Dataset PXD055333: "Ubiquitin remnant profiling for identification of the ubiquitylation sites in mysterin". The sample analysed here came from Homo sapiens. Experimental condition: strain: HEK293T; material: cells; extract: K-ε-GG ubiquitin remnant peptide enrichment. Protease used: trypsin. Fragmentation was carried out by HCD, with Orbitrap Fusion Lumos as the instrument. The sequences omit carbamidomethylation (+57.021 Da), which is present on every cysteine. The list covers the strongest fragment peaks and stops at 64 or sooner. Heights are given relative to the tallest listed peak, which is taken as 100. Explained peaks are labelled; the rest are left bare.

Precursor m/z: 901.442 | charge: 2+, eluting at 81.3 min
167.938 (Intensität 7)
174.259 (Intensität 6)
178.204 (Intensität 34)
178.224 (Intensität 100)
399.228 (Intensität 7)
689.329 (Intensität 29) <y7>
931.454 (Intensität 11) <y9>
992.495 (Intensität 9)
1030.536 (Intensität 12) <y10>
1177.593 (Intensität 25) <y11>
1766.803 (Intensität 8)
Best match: (pyro)-QDVGK(gg)FVELPGAEMGK (prob. 0.90)
Mods: cyclisation to pyroglutamate on the N-terminus and a diglycine remnant of ubiquitin on K5
Molecular formula: C79H124N20O26S
Theoretical neutral mass: 1800.8716 Da
Explained intensity: 31%
Bonds covered: 4 of 15
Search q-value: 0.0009
Organism: Homo sapiens